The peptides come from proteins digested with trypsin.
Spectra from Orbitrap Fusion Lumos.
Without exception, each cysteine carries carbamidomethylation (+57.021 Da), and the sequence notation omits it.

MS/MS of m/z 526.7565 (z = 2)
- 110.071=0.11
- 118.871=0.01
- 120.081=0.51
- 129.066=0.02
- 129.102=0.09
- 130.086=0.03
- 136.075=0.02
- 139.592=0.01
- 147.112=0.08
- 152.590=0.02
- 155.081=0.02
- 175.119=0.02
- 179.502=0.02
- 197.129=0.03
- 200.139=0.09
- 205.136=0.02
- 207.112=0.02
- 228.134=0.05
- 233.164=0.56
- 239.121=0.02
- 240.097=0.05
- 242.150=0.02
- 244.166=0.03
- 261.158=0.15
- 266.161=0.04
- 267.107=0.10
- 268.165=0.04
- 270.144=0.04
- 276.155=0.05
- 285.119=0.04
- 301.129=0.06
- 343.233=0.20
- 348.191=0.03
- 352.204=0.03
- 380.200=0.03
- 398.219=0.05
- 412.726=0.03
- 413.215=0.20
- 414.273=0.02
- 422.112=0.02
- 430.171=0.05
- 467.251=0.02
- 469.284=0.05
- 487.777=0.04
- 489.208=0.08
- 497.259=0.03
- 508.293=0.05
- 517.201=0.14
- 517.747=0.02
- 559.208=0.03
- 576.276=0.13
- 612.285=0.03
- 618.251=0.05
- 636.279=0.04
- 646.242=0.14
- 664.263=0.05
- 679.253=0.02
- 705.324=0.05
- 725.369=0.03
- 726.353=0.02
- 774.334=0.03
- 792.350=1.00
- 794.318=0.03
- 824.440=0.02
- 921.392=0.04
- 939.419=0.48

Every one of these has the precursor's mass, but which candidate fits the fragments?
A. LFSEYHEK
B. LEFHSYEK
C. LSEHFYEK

A
b and y ions matched in the spectrum: 9 for A, 3 for B and 3 for C.

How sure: 0.99
Matched peaks: 792.350 (y6); 233.164 (a2); 120.081 (immonium F); 939.419 (y7); 413.215 (y3); 261.158 (b2); 517.201 (internal-SEYH); 576.276 (y4); 110.071 (immonium H); 267.107 (internal-HE); 129.102 (y1-H2O); 147.112 (y1); 301.129 (internal-YH); 705.324 (y5); 276.155 (y2); 430.171 (internal-EYH); 774.334 (y6-H2O); 348.191 (b3); 130.086 (y1-NH3); 517.747 (prec-H2O^2); 136.075 (immonium Y)